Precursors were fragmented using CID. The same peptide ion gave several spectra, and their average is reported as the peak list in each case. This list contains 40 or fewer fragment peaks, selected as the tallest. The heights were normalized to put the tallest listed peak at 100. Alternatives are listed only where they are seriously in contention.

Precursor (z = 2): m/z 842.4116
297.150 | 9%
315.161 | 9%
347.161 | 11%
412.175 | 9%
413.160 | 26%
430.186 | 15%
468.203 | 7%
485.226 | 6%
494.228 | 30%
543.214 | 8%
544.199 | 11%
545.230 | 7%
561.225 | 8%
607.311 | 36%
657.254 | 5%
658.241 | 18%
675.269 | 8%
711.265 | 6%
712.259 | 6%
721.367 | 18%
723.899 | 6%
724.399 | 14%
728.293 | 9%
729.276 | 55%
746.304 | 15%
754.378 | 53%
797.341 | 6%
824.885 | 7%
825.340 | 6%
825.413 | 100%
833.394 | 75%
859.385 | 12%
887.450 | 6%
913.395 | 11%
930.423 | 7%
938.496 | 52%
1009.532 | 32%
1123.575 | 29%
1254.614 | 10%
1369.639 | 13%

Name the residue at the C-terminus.
Arginine, written R.

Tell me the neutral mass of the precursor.
1682.809 Da, obtained as 2 × (m/z − 1.00728).

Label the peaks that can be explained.
347.16 -> y3 +DGR; 494.23 -> y4 +F; 607.31 -> y5 +L; 754.38 -> y6 +F; 825.41 -> y7 +A; 938.50 -> y8 +I; 1009.53 -> y9 +A; 1123.58 -> y10 +N; 1254.61 -> y11 +M; 1369.64 -> y12 +D; 315.16 -> b3 +QSV; 430.19 -> b4 +D; 561.23 -> b5 +M; 675.27 -> b6 +N; 746.30 -> b7 +A; 859.39 -> b8 +I; 930.42 -> b9 +A; 297.15 -> b3-H2O; 412.18 -> b4-H2O; 413.16 -> b4-NH3; 543.21 -> b5-H2O; 544.20 -> b5-NH3; 657.25 -> b6-H2O; 658.24 -> b6-NH3; 728.29 -> b7-H2O; 729.28 -> b7-NH3; 913.40 -> b9-NH3; 833.39 -> precursor-H2O^2

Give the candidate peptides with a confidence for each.
#1 QSVDMNAIAFLFDGR (prob. 0.99)

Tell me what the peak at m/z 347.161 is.
m/z 347.161: y3, the last 3 residues (DGR), charge 1+.